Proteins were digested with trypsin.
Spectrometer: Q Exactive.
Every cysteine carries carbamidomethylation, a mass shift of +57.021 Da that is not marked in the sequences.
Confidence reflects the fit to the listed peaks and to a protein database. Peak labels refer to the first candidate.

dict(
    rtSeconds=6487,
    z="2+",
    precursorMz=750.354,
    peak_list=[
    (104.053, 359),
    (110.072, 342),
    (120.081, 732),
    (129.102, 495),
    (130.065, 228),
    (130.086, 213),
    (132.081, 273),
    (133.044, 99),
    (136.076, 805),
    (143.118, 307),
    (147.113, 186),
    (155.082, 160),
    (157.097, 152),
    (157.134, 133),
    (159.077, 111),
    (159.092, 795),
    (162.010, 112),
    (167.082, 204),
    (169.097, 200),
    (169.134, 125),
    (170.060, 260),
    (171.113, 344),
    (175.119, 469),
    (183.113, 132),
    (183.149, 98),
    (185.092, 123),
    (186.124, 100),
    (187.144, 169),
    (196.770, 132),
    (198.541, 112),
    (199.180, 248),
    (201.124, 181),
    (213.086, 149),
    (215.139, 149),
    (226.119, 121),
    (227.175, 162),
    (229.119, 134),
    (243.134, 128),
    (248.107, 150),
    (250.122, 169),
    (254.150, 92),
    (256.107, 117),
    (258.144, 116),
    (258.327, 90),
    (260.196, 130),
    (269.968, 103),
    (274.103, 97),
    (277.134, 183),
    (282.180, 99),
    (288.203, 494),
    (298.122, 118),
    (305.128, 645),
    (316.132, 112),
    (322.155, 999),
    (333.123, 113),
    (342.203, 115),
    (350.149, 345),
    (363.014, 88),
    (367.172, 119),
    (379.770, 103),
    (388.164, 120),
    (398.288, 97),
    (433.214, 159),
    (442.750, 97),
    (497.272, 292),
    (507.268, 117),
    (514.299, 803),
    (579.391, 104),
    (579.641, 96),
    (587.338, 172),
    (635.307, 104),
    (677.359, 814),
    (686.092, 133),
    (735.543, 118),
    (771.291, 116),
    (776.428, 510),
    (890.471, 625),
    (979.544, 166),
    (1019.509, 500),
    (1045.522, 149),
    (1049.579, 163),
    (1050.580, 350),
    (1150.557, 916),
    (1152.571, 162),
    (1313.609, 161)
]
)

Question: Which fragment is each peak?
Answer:
- y1, 175.119
- y2, 288.203
- y4, 514.299
- y5, 677.359
- y6, 776.428
- y7, 890.471
- y8, 1019.509
- y9, 1150.557
- y10, 1313.609
- b2, 350.149
- y4-NH3, 497.272
- a2, 322.155
- internal EL-CO, 215.139
- internal EL, 243.134
- imm. M, 104.053
- imm. Y, 136.076
- imm. W, 159.092

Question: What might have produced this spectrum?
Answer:
- WYMENVYPELR (99%)

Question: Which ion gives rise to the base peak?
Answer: m/z 322.155 represents a2, namely the first 2 residues (WY), charge 1+, minus CO.

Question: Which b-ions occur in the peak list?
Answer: b2.

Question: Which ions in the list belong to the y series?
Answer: y1, y2, y4, y5, y6, y7, y8, y9 and y10.

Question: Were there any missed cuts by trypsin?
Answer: There are none.